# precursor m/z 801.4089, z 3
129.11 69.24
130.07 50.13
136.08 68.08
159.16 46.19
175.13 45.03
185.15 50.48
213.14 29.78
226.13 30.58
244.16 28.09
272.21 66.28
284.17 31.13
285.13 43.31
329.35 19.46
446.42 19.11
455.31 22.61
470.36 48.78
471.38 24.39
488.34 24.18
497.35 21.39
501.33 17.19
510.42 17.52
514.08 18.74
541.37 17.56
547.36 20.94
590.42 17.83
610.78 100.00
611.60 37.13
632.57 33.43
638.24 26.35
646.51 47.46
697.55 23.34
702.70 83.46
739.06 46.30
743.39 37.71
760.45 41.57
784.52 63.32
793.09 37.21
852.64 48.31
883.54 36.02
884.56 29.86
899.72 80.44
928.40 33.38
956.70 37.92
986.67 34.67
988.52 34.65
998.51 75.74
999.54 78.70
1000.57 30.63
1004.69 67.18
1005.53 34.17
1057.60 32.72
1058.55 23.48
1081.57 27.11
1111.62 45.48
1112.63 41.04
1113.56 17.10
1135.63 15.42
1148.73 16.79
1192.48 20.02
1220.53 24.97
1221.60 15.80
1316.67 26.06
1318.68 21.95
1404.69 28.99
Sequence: MSSHGKDPSPGPLIDVSNIPTPR
ID confidence: high
Modifications: none; Formula: C103H168N30O34S; Calculated mass: 2401.2060 Da; Precursor mass error: -0.5 ppm; Intensity explained: 29%; Cleavages seen: 10 of 22; Taxon: Mus musculus; Measured neutral mass: 2401.205 Da; Order not shown by the fragments: M1-D7, P8-G11, P12-L13, N18-I19, P20-T21
Peak assignments: 175.13 y1 | 272.21 y2 | 470.36 y4 | 541.37 b11(2+) | 646.51 b13(2+) | 697.55 y6 | 702.70 b14(2+) | 743.39 b7 | 760.45 b15(2+) | 784.52 y7 | 883.54 y8 | 998.51 y9 | 1081.57 b11 | 1111.62 y10 | 1404.69 b14

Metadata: The sample originates from Mus musculus. Recorded for this sample: strain: Swiss; material: brain synaptic membrane fraction; time: postnatal day 15; extract: immunoprecipitation, on-bead tryptic digest. Proteins were subjected to digestion with trypsin. The instrument was Orbitrap Fusion Lumos, and the fragmentation method was HCD. Expect fragment mass errors of up to 0.5 m/z.